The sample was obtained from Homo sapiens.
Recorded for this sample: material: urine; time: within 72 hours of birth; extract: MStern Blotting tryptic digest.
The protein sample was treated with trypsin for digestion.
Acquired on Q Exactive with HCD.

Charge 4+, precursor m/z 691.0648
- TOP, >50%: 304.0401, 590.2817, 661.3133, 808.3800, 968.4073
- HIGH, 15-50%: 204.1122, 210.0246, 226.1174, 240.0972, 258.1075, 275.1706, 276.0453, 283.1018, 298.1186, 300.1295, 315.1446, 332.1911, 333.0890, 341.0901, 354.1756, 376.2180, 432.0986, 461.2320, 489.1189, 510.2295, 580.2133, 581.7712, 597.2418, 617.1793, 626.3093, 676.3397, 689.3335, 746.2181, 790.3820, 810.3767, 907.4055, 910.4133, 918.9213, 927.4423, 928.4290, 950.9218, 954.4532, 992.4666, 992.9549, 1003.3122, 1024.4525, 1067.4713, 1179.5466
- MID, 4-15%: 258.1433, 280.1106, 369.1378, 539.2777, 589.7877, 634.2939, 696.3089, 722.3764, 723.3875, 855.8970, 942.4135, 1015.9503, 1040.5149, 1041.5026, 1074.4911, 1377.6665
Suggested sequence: WQEGNVFSCSVM(+15.99)HEALHNHYTQK
Match confidence: high, 99%
Runners-up: none close
Formula: C120H173N35O37S2; Explained intensity: 30%; Cleavages seen: 13 of 22; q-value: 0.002; From protein: Immunoglobulin heavy constant gamma 4 (IGHG4, P01861); Organism: Homo sapiens; Precursor neutral mass: 2760.230 Da
What each peak is:
y16^2 950.9218
y17^2 1024.4525
b2-NH3 298.1186
y16-CH4SO^2 918.9213
b2 315.1446
y5^3 226.1174
y15^2 907.4055
y5 676.3397
y6 790.3820
y3 376.2180
y7 927.4423
y11^2 689.3335
y7-NH3 910.4133
b5-H2O 597.2418
y2 275.1706
y11 1377.6665
y14^2 855.8970
b6-H2O 696.3089
y16-NH3^2 942.4135
y2-NH3 258.1433
y17-NH3^2 1015.9503
y4 539.2777
y8 1040.5149